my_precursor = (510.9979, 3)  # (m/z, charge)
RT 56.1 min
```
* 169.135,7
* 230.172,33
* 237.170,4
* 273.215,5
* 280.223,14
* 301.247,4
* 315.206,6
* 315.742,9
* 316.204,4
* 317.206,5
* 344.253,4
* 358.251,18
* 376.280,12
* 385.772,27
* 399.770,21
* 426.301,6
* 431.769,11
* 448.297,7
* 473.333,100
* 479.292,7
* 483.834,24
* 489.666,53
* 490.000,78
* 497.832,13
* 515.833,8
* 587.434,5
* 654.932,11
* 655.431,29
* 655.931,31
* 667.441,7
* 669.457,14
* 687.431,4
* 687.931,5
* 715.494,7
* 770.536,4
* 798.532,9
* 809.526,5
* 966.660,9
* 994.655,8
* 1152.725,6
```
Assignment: (+229.16)-K(+229.16)AGM(+15.99)PVPK(+229.16), very high
Mods: a TMT 6/10/11-plex tag on the N-terminus, a TMT 6/10/11-plex tag on K1, oxidation on M4 and a TMT 6/10/11-plex tag on K8 | Formula: C61[13C]12H126N13[15N]3O16S | Theoretical neutral mass: 1529.9572 Da | Matched intensity: 56% | Bond coverage: 5 of 7 | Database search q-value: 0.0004 | Observed mass: 1529.972 Da | Stretches of unproven order: A2-G3, P5-V6
Assignments: tag ion 230.172, y2(2+) 237.170, b3(2+) 358.251, y1 376.280, b4(2+) 431.769, y2 473.333, precursor-CH4SO(3+) 489.666, precursor-CH4SO(3+) 13C 490.000, b1 587.434, y4 669.457, b3 715.494, b4-CH4SO 798.532, b6-CH4SO 994.655

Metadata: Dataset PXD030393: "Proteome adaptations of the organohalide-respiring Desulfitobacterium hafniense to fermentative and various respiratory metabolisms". Material from Desulfitobacterium hafniense DCB-2 was analysed. The sample: strain: DCB-2; material: cells; extract: OFF-Gel peptide fraction; fraction: 12. The peptides result from digestion with trypsin. Instrument and fragmentation method: Orbitrap Fusion Lumos, HCD.